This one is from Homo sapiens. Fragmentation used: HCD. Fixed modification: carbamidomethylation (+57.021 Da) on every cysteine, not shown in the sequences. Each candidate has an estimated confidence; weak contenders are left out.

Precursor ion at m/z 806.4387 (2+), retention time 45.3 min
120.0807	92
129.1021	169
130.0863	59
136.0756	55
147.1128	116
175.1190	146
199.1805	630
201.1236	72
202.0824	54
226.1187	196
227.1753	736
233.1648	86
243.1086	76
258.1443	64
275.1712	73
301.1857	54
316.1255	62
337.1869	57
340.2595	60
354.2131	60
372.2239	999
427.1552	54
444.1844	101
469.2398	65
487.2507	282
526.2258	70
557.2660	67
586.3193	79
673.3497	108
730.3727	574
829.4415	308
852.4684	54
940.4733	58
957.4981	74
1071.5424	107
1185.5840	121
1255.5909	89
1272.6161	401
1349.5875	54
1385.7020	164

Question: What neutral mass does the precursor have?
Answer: (m/z − 1.00728) × 2 = 1610.863 Da.

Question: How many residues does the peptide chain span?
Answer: It has 15 residues.

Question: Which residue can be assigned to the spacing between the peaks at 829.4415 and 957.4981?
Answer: Spacing 128.0566 -> glutamine (Q), residue mass 128.0586.

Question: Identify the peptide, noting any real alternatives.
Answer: ILISNNQVGSVDPQK, probability 99%

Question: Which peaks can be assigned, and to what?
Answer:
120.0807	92 [?]
129.1021	169 [y1-H2O]
130.0863	59 [y1-NH3]
136.0756	55 [?]
147.1128	116 [y1]
175.1190	146 [?]
199.1805	630 [a2]
201.1236	72 [int. IS]
202.0824	54 [int. SN]
226.1187	196 [int. PQ]
227.1753	736 [b2]
233.1648	86 [?]
243.1086	76 [int. NQ]
258.1443	64 [y2-NH3]
275.1712	73 [y2]
301.1857	54 [?]
316.1255	62 [int. SNN]
337.1869	57 [?]
340.2595	60 [b3]
354.2131	60 [y3-H2O]
372.2239	999 [y3]
427.1552	54 [?]
444.1844	101 [int. SNNQ]
469.2398	65 [y4-H2O]
487.2507	282 [y4]
526.2258	70 [?]
557.2660	67 [?]
586.3193	79 [y5]
673.3497	108 [y6]
730.3727	574 [y7]
829.4415	308 [y8]
852.4684	54 [?]
940.4733	58 [y9-NH3]
957.4981	74 [y9]
1071.5424	107 [y10]
1185.5840	121 [y11]
1255.5909	89 [y12-NH3]
1272.6161	401 [y12]
1349.5875	54 [?]
1385.7020	164 [y13]

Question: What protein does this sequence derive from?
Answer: Leucine-rich repeat-containing protein 40 (LRRC40, Q9H9A6), residues 523 to 537.

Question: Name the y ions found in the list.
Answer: y1, y2, y3, y4, y5, y6, y7, y8, y9, y10, y11, y12 and y13.

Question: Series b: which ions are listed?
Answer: b2 and b3.